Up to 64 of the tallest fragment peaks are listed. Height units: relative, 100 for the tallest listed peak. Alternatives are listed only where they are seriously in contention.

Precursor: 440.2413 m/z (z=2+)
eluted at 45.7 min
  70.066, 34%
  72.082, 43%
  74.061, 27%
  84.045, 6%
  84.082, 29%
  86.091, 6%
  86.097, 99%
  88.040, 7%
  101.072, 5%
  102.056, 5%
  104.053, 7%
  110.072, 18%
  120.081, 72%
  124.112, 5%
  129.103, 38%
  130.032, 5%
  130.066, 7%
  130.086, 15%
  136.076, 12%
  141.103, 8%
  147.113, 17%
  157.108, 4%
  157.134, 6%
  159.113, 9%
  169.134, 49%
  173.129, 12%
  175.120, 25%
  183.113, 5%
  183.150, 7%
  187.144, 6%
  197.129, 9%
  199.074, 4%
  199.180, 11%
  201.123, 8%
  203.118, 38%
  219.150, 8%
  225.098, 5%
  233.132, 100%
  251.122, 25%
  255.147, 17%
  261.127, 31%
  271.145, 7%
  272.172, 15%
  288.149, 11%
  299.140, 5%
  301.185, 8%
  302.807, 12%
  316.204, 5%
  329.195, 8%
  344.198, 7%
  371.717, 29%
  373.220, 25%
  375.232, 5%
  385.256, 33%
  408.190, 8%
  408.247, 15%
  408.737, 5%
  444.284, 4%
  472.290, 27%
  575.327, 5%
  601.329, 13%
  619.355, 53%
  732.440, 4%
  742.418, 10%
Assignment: M[Oxidation]LFVTPR
Probability: 99%
Modified residues: oxidation on M1
Elemental formula: C40H66N10O10S
Theoretical neutral mass: 878.4684 Da
Precursor mass error: -0.4 ppm
Cleavages seen: 6 of 6
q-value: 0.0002
Protein: KAT8 regulatory NSL complex subunit 3 (Kansl3, A2RSY1)
Position in protein: 59-65
Organism: Mus musculus
Stretches of unproven order: none
Fragment ions: 233.132 a(2), 86.097 Imm-L/I, 120.081 Imm-F, 619.355 y(5), 72.082 Imm-V, 70.066 Imm-P, 261.127 b(2), 74.061 Imm-T, 472.290 y(4), 373.220 y(3), 175.120 y(1), 255.147 y(2)-NH3, 272.172 y(2), 173.129 internal VT-CO, 197.129 b(2)-CH4SO, 201.123 internal VT, 408.190 b(3), 104.053 Imm-M, 344.198 b(3)-CH4SO, 183.113 internal VT-H2O, 732.440 y(6), 157.108 y(1)-H2O

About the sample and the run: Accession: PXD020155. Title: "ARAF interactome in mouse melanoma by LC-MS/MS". Origin (species): Mus musculus. Conditions of this sample: strain: NRAS-mutated mouse melanoma cells; material: cultured melanoma cells; medium: HAM F-12 with 10% fetal bovine serum; extract: anti-ARAF immunoprecipitation, on-bead tryptic digest. Cleavage enzyme: trypsin. Setup: Q Exactive HF-X, HCD.